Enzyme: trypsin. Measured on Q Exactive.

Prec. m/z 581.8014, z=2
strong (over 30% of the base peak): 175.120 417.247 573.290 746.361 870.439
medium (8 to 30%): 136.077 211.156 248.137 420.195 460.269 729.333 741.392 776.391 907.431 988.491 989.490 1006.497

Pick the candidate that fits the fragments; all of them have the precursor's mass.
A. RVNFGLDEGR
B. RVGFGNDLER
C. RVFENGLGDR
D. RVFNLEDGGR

RVGFGNDLER, choice B. The matched b and y ions number 4 for A, 7 for B, 4 for C and 4 for D.

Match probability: 0.99
Assigned peaks:
175.12	y1 +R
417.25	y3 +LE
907.43	y8
1006.50	y9 +V
460.27	b4
746.36	b7 +GND
988.49	b9 +LE
729.33	b7-NH3
573.29	precursor-NH3++
989.49	b9 iso1